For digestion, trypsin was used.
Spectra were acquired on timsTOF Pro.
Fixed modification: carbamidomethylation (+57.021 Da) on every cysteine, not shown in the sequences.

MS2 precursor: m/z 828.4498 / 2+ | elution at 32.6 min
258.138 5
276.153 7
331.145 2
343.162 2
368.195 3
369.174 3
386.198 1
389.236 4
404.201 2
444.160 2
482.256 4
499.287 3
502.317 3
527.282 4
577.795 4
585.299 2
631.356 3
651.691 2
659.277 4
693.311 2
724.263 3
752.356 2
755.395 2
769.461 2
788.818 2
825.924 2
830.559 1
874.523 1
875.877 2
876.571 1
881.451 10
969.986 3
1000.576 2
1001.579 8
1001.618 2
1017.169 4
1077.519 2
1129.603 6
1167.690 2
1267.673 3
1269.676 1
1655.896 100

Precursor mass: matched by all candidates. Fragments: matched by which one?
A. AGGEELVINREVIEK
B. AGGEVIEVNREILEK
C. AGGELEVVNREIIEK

B; AGGEVIEVNREILEK. Matches among the b and y ions: 5 for A, 10 for B and 8 for C.

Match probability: 99%
Fragment matches: 1655.896 = p, 276.153 = y2, 1129.603 = y9, 389.236 = y3, 527.282 = b6, 577.795 = b11^2+, 499.287 = a6, 502.317 = y4, 631.356 = y5, 1267.673 = b12, 1000.576 = y8, 755.395 = b8, 769.461 = y6-H2O